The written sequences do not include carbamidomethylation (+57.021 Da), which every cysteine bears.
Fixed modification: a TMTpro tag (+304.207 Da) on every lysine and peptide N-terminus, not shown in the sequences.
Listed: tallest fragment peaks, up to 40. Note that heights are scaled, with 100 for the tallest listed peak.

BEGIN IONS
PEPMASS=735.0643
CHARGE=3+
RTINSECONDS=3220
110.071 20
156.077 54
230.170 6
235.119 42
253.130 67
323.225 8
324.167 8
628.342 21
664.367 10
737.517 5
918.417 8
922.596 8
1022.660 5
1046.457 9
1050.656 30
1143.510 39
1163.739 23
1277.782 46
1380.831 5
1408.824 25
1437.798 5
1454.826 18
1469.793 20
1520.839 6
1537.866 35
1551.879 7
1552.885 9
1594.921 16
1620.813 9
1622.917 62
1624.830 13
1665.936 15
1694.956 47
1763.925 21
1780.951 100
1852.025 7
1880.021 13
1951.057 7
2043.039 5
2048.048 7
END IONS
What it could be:
1) KNAQLNMEQDVAPH 0.99
Modifications: only the fixed ones; Mass error: -0.1 ppm; Matched intensity: 63%; Bonds covered: 12 of 13; Source protein: Nicotinamide phosphoribosyltransferase (Nampt, Q80Z29); Protein positions: 478-491; Protein's organism: Rattus norvegicus; Precursor neutral mass: 2202.171 Da; Order taken from the database: N2-A3
Ion assignments: 110.071 -> immonium H, 156.077 -> y1, 235.119 -> y2-18, 253.130 -> y2, 324.167 -> y3, 737.517 -> b1, 922.596 -> b3, 1022.660 -> a4, 1050.656 -> b4, 1163.739 -> b5, 1277.782 -> b6, 1380.831 -> a7, 1408.824 -> b7, 1520.839 -> b8-17, 1537.866 -> b8, 1665.936 -> b9, 1763.925 -> b10-17, 1780.951 -> b10, 1852.025 -> a11, 1880.021 -> b11, 1951.057 -> b12

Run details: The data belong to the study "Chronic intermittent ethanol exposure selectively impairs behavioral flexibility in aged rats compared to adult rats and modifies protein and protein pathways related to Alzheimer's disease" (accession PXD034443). The sample was obtained from Rattus norvegicus. The sample: material: hippocampus; time: young adult (8 weeks old at start); tmt mix: ethanol gavage and water gavage rats; fraction: 2. Proteolysis: trypsin. The spectra were recorded on Q Exactive HF.